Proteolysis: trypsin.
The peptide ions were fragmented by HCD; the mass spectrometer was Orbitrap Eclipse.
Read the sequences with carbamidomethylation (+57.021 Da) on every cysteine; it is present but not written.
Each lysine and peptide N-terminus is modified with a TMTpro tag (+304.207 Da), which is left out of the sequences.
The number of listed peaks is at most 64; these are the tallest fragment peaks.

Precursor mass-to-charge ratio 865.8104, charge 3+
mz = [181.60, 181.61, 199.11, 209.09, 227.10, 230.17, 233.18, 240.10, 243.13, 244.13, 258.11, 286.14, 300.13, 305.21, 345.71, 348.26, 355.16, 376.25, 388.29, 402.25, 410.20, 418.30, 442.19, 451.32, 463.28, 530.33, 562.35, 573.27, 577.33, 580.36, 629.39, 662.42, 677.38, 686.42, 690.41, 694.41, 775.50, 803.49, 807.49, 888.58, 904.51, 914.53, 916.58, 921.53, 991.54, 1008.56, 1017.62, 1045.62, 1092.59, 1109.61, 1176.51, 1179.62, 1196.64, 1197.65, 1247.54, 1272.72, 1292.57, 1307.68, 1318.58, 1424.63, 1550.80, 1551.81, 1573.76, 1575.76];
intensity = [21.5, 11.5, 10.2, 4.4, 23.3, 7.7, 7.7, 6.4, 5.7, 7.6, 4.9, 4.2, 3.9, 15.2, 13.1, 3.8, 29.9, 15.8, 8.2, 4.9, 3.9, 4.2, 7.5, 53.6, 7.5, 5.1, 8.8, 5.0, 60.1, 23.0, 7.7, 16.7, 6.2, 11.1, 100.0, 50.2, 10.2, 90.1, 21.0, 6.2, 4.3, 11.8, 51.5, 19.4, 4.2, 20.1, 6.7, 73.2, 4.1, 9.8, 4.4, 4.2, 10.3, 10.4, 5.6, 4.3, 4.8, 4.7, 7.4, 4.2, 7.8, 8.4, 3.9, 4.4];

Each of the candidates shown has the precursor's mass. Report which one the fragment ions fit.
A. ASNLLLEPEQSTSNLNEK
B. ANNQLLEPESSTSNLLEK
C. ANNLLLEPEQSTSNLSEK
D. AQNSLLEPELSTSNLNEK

Which one? A, ASNLLLEPEQSTSNLNEK.

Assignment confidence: confident, 99%
Fragment ions: 451.32 (y1), 580.36 (y2), 694.41 (y3), 807.49 (y4), 921.53 (y5), 1008.56 (y6), 1109.61 (y7), 1196.64 (y8), 1550.80 (y11), 376.25 (b1), 463.28 (b2), 577.33 (b3), 690.41 (b4), 803.49 (b5), 916.58 (b6), 1045.62 (b7), 562.35 (y2-H2O), 677.38 (y3-NH3), 904.51 (y5-NH3), 991.54 (y6-NH3), 1092.59 (y7-NH3), 1179.62 (y8-NH3), 1307.68 (y9-NH3), 348.26 (a1), 662.42 (a4), 775.50 (a5), 888.58 (a6), 1017.62 (a7), 199.11 (int(EP-CO)), 209.09 (int(EP-H2O)), 227.10 (int(EP)), 240.10 (int(EQ-H2O)), 243.13 (int(LE)), 258.11 (int(EQ)), 355.16 (int(PEQ)), 442.19 (int(PEQS)), 305.21 (cleaved tag), 1197.65 (y8 isotope), 1551.81 (y11 isotope)